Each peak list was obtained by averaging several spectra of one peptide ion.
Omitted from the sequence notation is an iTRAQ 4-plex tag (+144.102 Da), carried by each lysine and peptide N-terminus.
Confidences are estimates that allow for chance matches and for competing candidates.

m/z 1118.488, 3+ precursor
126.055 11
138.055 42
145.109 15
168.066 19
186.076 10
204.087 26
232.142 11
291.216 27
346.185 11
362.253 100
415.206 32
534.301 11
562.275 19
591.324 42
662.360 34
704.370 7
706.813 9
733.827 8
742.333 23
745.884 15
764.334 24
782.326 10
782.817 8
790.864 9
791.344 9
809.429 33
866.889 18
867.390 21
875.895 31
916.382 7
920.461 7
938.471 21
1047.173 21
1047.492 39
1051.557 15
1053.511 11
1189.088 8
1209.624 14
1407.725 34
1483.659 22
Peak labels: 291.22 y1 +K, 362.25 y2 +A, 534.30 y4 +GD, 591.32 y5 +G, 662.36 y6 +A, 809.43 y7 +F, 938.47 y8 +E, 1051.56 y9 +L, 1209.62 y11 +GT, 1407.73 y13 +PT, 704.37 y13(2+), 232.14 b1 +S, 346.19 b2 +N, 920.46 y8-H2O, 745.88 y14-H3PO4(2+), 415.21 b3-H3PO4, 562.28 b4-H3PO4, 764.33 b6-H3PO4, 706.81 b11-H3PO4(2+), 1483.66 b12-H3PO4, 742.33 b12-H3PO4(2+), 782.82 b12-NH3(2+), 790.86 b13-H3PO4(2+), 145.11 cleaved tag
Candidates, best first:
1. SNS[+79.9663]FSDEREFSAPST[+79.9663]PTGTLEFAGGDAK (favoured)
2. SNS[+79.9663]FSDEREFSAPS[+79.9663]TPTGTLEFAGGDAK (outside chance)
3. SNSFS[+79.9663]DEREFSAPST[+79.9663]PTGTLEFAGGDAK (outside chance)
4. SNSFSDEREFS[+79.9663]APST[+79.9663]PTGTLEFAGGDAK (outside chance)

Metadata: The specimen is from Mus musculus. How were the ions fragmented? By HCD.